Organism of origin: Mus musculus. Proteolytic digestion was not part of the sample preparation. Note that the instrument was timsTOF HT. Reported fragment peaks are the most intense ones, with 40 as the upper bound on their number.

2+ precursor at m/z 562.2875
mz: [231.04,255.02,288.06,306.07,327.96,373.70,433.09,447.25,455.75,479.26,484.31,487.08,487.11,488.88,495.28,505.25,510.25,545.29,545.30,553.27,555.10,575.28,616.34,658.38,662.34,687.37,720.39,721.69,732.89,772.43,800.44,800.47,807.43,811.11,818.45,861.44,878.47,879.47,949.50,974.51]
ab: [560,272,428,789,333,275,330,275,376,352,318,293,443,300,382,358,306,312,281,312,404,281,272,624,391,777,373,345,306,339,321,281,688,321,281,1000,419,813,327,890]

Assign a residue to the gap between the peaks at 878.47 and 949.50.
The observed gap, 71.03, agrees with the residue mass of alanine (A), 71.04.

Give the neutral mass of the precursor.
By the relation M = (m/z − 1.00728) × 2, M is 1122.560 Da.

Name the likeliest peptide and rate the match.
* SSAASSKELLM, very high, 99%

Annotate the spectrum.
y6+: 720.39
y7+: 807.43
y8+: 878.47
y9+: 949.50
b9+: 861.44
b10+: 974.51
y5-NH3+: 616.34
y10-NH3++: 510.25
precursor-H2O++: 553.27
int. KELL: 484.31

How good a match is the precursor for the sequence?
m/z (calc) = 562.2868; error = +1.2 ppm.

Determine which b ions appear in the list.
b9 and b10.

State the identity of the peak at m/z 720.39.
The peak at m/z 720.39 belongs to y6+, i.e. the last 6 residues (SKELLM), charge 1+.